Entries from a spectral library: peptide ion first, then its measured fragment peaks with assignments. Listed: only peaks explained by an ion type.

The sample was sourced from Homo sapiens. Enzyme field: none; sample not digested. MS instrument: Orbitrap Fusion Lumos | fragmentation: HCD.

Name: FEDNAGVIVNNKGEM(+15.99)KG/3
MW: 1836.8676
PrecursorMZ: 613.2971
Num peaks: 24
120.08 100 immonium F
204.13 12 y2+
230.08 9 int(DN)
249.12 79 a2+
277.12 39 b2+
301.11 12 int(DNA)
358.14 18 int(DNAG)
392.15 9 b3+
496.75 15 y9++
537.23 15 y5+
553.29 21 y10++
631.33 44 y12++
666.85 15 y13++
749.39 13 y15-CH4SO++
772.88 10 y15-NH3++
781.39 37 y15++
837.40 12 y16-NH3++
845.91 17 y16++
893.41 35 y8+
928.48 10 y9-CH4SO+
992.48 42 y9+
1041.57 16 y10-CH4SO+
1105.57 40 y10+
1261.65 11 y12+
Estimated confidence: secure

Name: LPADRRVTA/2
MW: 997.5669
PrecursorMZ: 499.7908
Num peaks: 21
183.15 11 a2+
191.10 5 y2+
211.14 9 b2+
301.69 100 y5++
355.21 14 b6++
359.20 6 y6++
397.21 24 b4+
434.74 68 y8-NH3++
443.25 57 y8++
446.76 7 b8-NH3++
455.27 16 b8++
490.79 48 parent-H2O++
491.28 69 parent-NH3++
585.35 4 y5-NH3+
602.37 23 y5+
700.37 6 y6-NH3+
771.41 22 y7-NH3+
788.44 14 y7+
791.45 4 b7-NH3+
868.47 24 y8-NH3+
885.49 8 y8+
Estimated confidence: secure

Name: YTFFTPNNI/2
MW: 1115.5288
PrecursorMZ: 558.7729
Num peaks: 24
120.08 54 immonium F
132.10 24 y1+
136.08 100 immonium Y
212.10 34 int(PN)
221.13 12 int(TF-CO)
229.12 22 y2-NH3+
237.12 57 a2+
246.14 19 y2+
247.11 39 b2-H2O+
249.12 25 int(TF)
265.12 45 b2+
267.15 17 int(FF-CO)
295.14 16 int(FF)
326.15 28 int(PNN)
378.18 21 int(TFF-H2O)
394.18 63 b3-H2O+
396.19 36 int(TFF)
412.19 16 b3+
427.19 14 int(TPNN)
440.21 31 y4-NH3+
457.24 74 y4+
541.26 12 y5-NH3+
642.29 27 b5-H2O+
660.30 26 b5+
Estimated confidence: secure

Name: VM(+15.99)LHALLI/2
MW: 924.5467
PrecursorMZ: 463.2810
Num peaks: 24
132.10 43 y1+
209.10 4 int(HA)
227.18 5 y2-H2O+
245.19 24 y2+
247.11 6 b2+
251.15 4 int(LH)
284.65 15 b5++
322.19 11 int(LHA)
341.19 10 b6++
360.20 4 b3+
435.27 10 int(LHAL)
469.22 5 int(M(+15.99)LHA)
469.26 5 a4+
497.25 21 b4+
504.29 10 b5-CH4SO+
540.30 12 a5+
568.29 80 b5+
617.38 20 b6-CH4SO+
653.38 23 a6+
681.38 100 b6+
730.46 9 b7-CH4SO+
766.46 8 a7+
794.46 27 b7+
826.49 4 y7+
Estimated confidence: secure

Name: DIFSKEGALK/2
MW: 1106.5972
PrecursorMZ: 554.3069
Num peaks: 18
120.08 25 immonium F
129.10 19 y1-H2O+
130.09 8 y1-NH3+
147.11 16 y1+
201.12 99 a2+
229.12 29 b2+
376.19 6 b3+
388.26 10 y4+
440.25 71 y8++
496.79 12 y9++
499.29 6 y5-H2O+
517.30 14 y5+
545.30 9 parent-H2O++
545.79 6 parent-NH3++
645.39 16 y6+
732.43 57 y7+
848.41 6 b8+
879.49 100 y8+
Estimated confidence: secure